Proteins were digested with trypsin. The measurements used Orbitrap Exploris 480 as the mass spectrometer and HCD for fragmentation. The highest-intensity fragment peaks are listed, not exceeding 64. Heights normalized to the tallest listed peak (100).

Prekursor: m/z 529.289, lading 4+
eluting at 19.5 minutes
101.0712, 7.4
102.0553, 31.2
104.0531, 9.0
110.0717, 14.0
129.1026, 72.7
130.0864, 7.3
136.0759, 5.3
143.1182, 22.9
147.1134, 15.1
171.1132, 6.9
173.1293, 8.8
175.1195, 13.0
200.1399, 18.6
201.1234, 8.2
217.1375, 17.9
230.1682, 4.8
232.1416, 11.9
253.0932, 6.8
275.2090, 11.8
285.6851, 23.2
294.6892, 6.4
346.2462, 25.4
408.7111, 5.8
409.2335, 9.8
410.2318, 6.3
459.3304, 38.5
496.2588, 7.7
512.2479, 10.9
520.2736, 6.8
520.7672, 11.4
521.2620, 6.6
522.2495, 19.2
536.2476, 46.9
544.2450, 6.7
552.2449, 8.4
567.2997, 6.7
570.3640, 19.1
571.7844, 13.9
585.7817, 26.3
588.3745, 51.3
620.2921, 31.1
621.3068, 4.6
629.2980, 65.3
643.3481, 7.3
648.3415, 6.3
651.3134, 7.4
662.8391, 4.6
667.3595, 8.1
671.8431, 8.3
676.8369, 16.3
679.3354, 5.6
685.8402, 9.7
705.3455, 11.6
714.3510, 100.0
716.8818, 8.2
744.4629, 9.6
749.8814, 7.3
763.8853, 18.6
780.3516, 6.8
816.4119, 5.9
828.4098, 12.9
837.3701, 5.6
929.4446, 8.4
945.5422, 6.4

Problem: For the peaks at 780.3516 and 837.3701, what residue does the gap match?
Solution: The gap equals 57.0185 and corresponds to glycine (G), which has a residue mass of 57.0215.

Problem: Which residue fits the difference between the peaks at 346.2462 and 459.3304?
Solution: The match is leucine or isoleucine (L/I): gap 113.0842, residue mass 113.0841.

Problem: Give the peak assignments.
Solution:
147.1134: y(1) +K
275.2090: y(2) +K
346.2462: y(3) +A
459.3304: y(4) +L
230.1682: y(4)^2+
588.3745: y(5) +E
294.6892: y(5)^2+
744.4629: y(7) +GV
171.1132: b(2) +AV
552.2449: b(5) +DHE
651.3134: b(6) +V
780.3516: b(7) +E
837.3701: b(8) +G
536.2476: b(10)^2+ +PH
585.7817: b(11)^2+ +V
629.2980: b(12)^2+ +S
685.8402: b(13)^2+ +I
714.3510: b(14)^2+ +G
763.8853: b(15)^2+ +V
828.4098: b(16)^2+ +E
129.1026: y(1)-H2O
130.0864: y(1)-NH3
570.3640: y(5)-H2O
285.6851: y(5)-H2O^2+
620.2921: b(12)-H2O^2+
676.8369: b(13)-H2O^2+
705.3455: b(14)-H2O^2+
143.1182: a(2)
173.1293: int SI-CO
200.1399: int AK
201.1234: int SI
253.0932: int DH
102.0553: immonium E
110.0717: immonium H

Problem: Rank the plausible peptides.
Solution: AVDHEVEGPHVSIGVELAKK
Match probability: 99%
Could also be: none found

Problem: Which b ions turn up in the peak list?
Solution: b2, b5, b6, b7, b8, b10, b11, b12, b13, b14, b15 and b16.

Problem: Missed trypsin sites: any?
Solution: Total missed: 1 (after K19).

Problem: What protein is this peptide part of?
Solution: Ribonuclease Y (rny, A0A6N7IRY7, Desulfofundulus thermobenzoicus), residues 362 to 381; number of other genes with the same peptide: 1.

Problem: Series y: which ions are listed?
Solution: y1, y2, y3, y4, y5 and y7.